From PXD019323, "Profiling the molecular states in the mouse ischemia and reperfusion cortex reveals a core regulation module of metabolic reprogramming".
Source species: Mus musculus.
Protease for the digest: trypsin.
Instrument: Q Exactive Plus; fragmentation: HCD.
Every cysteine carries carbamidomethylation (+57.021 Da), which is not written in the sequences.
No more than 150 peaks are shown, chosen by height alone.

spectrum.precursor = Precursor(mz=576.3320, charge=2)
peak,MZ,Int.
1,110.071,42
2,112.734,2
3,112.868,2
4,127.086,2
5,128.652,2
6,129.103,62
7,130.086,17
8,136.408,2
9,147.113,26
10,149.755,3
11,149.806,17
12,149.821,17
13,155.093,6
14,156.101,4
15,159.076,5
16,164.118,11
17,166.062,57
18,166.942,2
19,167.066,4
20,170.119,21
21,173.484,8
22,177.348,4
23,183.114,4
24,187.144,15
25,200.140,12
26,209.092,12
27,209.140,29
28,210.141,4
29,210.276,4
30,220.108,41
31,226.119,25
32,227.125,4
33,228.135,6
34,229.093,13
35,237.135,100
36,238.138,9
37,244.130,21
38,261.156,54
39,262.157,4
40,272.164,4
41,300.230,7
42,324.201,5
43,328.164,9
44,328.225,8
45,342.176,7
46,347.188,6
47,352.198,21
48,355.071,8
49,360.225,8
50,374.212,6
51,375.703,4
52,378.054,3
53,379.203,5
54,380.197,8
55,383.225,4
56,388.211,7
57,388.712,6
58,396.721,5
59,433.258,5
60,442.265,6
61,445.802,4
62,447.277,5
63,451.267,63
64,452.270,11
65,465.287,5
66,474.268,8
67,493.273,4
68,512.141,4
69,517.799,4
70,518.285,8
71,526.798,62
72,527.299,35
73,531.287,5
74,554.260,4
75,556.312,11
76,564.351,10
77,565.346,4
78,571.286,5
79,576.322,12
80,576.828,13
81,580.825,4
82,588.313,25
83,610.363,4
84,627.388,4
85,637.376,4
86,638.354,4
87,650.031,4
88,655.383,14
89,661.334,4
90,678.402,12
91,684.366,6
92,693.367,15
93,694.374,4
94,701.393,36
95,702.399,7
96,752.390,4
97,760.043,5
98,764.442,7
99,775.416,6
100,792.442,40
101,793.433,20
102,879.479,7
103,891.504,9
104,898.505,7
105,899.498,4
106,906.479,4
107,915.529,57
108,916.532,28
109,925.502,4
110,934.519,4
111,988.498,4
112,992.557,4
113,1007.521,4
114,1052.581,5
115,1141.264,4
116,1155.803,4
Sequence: VHK[hydroxyisobutyryl]INNVNK (90%)
PTMs: hydroxyisobutyrylation on K3; Molecular formula: C50H86N16O15; Share of listed intensity explained: 64%; Cleavages seen: 8 of 8; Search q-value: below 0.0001; Species: Mus musculus; Neutral mass: 1150.649 Da
Annotation: y1 147.113 | y2 261.156 | y3 360.225 | y4 474.268 | y5 588.313 | y6 701.393 | y7 915.529 | y8 1052.581 | y8²⁺ 526.798 | b2 237.135 | b3 451.267 | b4 564.351 | b5 678.402 | b6 792.442 | b6²⁺ 396.721 | b7 891.504 | y1-H2O 129.103 | y1-NH3 130.086 | y2-NH3 244.130 | y5-NH3 571.286 | y6-NH3 684.366 | y7-NH3 898.505 | y8-NH3²⁺ 518.285 | b3-H2O 433.258 | b6-NH3 775.416 | b6-NH3²⁺ 388.211 | a2 209.140 | a6 764.442 | internal-IN-CO 200.140 | internal-IN 228.135 | internal-NN 229.093 | internal-K[hydroxyisobutyryl]I-CO 300.230 | internal-HK[hydroxyisobutyryl]-CO 324.201 | internal-NNV 328.164 | internal-K[hydroxyisobutyryl]I 328.225 | internal-INN 342.176 | internal-HK[hydroxyisobutyryl] 352.198 | internal-K[hydroxyisobutyryl]IN 442.265 | internal-K[hydroxyisobutyryl]INN 556.312 | H immonium 110.071 | b2+i 238.138 | y2+i 262.157 | b6-NH3²⁺+i 388.712 | b3+i 452.270 | y8²⁺+i 527.299 | y6+i 702.399 | y7+i 916.532